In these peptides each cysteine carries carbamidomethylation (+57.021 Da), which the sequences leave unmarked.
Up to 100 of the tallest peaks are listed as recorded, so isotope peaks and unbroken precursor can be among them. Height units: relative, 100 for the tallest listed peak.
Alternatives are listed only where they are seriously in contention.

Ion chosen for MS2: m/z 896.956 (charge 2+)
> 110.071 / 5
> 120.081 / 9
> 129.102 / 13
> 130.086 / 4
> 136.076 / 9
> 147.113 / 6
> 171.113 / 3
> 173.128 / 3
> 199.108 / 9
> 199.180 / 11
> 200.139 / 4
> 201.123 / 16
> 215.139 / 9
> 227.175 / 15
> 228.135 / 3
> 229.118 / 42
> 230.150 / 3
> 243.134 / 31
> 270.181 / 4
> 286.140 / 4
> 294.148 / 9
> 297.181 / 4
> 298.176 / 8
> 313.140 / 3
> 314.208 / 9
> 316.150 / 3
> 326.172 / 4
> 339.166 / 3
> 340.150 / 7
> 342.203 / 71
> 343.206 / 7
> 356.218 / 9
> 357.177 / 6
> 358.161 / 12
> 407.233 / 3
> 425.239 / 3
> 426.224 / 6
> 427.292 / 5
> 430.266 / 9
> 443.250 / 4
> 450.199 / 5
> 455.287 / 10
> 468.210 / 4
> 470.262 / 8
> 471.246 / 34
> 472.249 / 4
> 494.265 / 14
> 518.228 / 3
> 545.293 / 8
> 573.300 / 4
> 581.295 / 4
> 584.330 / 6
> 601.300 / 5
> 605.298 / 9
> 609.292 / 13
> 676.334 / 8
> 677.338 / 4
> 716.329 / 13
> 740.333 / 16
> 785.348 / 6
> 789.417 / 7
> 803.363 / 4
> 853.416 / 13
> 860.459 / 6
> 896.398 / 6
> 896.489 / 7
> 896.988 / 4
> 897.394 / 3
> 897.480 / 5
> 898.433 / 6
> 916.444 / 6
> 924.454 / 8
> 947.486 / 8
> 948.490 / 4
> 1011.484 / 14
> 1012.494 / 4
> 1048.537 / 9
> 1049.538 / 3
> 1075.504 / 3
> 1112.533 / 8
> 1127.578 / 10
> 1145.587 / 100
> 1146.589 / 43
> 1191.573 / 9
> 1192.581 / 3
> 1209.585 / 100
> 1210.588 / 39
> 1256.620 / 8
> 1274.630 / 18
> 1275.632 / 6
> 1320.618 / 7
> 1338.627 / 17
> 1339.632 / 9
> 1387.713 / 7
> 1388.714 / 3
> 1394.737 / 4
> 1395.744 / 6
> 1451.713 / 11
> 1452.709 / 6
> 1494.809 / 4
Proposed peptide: IDILEPTSALMDSLM[Oxidation]K
Confidence: very strong
PTMs: oxidation on M15
Chemical formula: C77H133N17O27S2
Monoisotopic mass: 1791.8998 Da
Matched intensity: 82%
Cleavages seen: 14 of 15
What each peak is:
y1-H2O: 129.10
y1-NH3: 130.09
y1: 147.11
internal-PT-CO: 171.11
internal-PT: 199.11
internal-IL-CO: 199.18
a2: 201.12
internal-LE-CO: 215.14
internal-IL: 227.18
b2: 229.12
y2-CH4SO: 230.15
internal-LE: 243.13
internal-PTS: 286.14
y2: 294.15
a3: 314.21
internal-DSL: 316.15
b3: 342.20
b3 M+1: 343.21
internal-ILE: 356.22
internal-PTSA: 357.18
y3: 407.23
a4: 427.29
y4-CH4SO: 430.27
b4: 455.29
internal-PTSAL: 470.26
internal-DILE: 471.25
internal-DILE M+1: 472.25
y4: 494.27
y5-CH4SO: 545.29
y11-CH4SO²⁺: 573.30
b5: 584.33
internal-PTSALM: 601.30
y11²⁺: 605.30
y5: 609.29
y6-CH4SO: 676.33
y6-CH4SO M+1: 677.34
y6: 740.33
y7-CH4SO: 789.42
y7: 853.42
y8-CH4SO: 860.46
y8: 924.45
y9-CH4SO: 947.49
y9-CH4SO M+1: 948.49
y9: 1011.48
y9 M+1: 1012.49
y10-CH4SO: 1048.54
y10-CH4SO M+1: 1049.54
y10: 1112.53
y11-CH4SO: 1145.59
y11-CH4SO M+1: 1146.59
y11-H2O: 1191.57
y11-H2O M+1: 1192.58
y11: 1209.59
y11 M+1: 1210.59
y12-CH4SO: 1274.63
y12-CH4SO M+1: 1275.63
y12-H2O: 1320.62
y12: 1338.63
y12 M+1: 1339.63
y13-CH4SO: 1387.71
y13-CH4SO M+1: 1388.71
y13: 1451.71
y13 M+1: 1452.71

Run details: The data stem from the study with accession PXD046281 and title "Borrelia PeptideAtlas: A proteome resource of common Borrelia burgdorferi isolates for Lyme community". The sample under study is from Borreliella burgdorferi. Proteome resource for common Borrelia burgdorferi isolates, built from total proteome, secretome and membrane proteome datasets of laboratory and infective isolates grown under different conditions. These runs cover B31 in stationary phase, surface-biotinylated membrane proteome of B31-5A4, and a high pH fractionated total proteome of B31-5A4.